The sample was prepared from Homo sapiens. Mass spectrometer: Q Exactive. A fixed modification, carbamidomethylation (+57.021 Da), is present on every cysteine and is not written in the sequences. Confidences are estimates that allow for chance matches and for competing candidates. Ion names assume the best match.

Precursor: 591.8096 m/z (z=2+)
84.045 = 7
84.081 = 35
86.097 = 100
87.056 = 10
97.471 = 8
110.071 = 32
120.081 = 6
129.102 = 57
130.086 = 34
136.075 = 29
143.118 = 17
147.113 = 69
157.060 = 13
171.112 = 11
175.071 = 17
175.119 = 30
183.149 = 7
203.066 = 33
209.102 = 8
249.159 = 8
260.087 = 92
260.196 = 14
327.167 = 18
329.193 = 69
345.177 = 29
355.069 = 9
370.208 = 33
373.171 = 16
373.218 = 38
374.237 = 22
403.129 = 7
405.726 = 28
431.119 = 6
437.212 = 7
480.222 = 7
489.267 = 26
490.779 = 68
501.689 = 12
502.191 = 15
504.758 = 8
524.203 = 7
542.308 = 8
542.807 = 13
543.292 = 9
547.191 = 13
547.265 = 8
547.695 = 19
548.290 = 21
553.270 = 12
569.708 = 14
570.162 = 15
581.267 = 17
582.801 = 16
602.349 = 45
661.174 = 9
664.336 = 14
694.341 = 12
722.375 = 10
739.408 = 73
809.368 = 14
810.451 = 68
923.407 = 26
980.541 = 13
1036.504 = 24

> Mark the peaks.
147.113 y1 +K | 260.196 y2 +I | 374.237 y3 +N | 489.267 y4 +D | 602.349 y5 +I | 739.408 y6 +H | 370.208 y6^2 | 581.267 b5 | 1036.504 b9 | 129.102 y1-H2O | 130.086 y1-NH3 | 722.375 y6-NH3 | 553.270 a5 | 582.801 parent-H2O^2 | 480.222 internal HIDN | 84.045 imm(E-H2O) | 84.081 imm(K-NH3) | 86.097 imm(L/I) | 87.056 imm(N) | 110.071 imm(H)

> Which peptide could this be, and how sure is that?
[Acetyl]-SGKEHIDNIK (90%) / SGK[Acetyl]EHIDNIK (10%)

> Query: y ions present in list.
y1, y2, y3, y4, y5 and y6.

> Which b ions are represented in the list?
b5 and b9.

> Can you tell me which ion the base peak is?
The ion imm(L/I) gives the peak at m/z 86.097; it corresponds to the immonium ion of leucine or isoleucine.

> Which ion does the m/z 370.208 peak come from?
Peak at m/z 370.208, assigned y6^2: the last 6 residues (HIDNIK), charge 2+.